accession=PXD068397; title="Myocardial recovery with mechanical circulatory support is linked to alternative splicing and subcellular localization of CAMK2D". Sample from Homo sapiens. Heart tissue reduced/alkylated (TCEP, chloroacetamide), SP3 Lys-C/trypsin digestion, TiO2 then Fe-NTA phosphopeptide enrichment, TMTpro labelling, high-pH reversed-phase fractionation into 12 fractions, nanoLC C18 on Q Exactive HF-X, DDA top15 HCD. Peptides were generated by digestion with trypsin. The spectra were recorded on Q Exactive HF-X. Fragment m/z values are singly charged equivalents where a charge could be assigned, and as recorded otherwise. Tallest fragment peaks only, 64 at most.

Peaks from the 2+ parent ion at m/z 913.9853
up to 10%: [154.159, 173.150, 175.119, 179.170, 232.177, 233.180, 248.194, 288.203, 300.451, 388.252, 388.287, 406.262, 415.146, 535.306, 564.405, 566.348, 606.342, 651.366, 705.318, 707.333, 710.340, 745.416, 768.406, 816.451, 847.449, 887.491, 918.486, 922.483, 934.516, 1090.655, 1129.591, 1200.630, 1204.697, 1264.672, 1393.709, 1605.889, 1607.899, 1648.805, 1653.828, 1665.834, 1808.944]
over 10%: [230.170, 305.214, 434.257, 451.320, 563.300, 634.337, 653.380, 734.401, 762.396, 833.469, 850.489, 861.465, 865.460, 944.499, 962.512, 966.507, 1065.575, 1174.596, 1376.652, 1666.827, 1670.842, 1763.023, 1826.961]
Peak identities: 865.460 = y5, 762.396 = b4, 1826.961 = prec, 451.320 = y1, 861.465 = b5, 962.512 = b6, 653.380 = y3, 966.507 = y6, 563.300 = b2, 634.337 = b3, 434.257 = b1, 1174.596 = b8, 305.214 = intact tag, 833.469 = a5, 1065.575 = y7, 944.499 = b6-H2O, 734.401 = a4, 1376.652 = b10, 406.262 = a1, 1264.672 = y9, 606.342 = a3, 566.348 = y2, 535.306 = a2, 768.406 = y4, 1393.709 = y10, 847.449 = y5-H2O, 934.516 = a6, 415.146 = PDSD internal
Candidate sequences:
- [TMTpro]-EEAQVTPDSDK[TMTpro] (0.99)
Molecular formula: C65[13C]14H129N15[15N]4O29 | Calculated monoisotopic mass: 1825.9555 Da | Error: +0.3 ppm | Share of listed intensity explained: 73% | Backbone bonds with an ion: 10 of 10 | From protein: Filamin-B (FLNB, O75369) | Organism: Homo sapiens | Order not shown by the fragments: none